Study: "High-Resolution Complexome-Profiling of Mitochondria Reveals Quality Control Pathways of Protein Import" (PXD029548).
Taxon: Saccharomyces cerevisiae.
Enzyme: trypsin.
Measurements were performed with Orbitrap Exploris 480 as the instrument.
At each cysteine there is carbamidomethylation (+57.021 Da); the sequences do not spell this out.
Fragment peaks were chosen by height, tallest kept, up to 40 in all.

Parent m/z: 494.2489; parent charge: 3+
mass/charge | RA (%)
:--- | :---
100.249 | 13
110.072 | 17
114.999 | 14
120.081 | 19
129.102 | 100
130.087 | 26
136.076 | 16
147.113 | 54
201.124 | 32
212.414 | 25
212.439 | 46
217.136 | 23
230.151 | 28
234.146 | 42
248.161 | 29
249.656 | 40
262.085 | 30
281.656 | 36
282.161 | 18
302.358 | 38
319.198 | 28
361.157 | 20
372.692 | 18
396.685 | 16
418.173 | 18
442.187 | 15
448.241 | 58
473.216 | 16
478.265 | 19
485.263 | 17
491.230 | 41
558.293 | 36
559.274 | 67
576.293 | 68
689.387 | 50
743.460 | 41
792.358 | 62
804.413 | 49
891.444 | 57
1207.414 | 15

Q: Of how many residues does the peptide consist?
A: 13 amino acid residues.

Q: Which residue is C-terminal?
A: Lysine, K.

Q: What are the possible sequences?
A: {"TKNM(ox)VSDIQEATK": 0.99}

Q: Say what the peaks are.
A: [(147.11, "y1"), (248.16, "y2"), (319.20, "y3"), (448.24, "y4"), (689.39, "y6"), (804.41, "y7"), (891.44, "y8"), (230.15, "b2"), (491.23, "b4"), (792.36, "b7"), (396.69, "b7++"), (129.10, "y1-H2O"), (130.09, "y1-NH3"), (558.29, "y5-H2O"), (559.27, "y5-NH3"), (473.22, "b4-H2O"), (262.09, "int NM(ox)"), (361.16, "int NM(ox)V")]

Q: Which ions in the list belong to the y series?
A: y1, y2, y3, y4, y6, y7 and y8.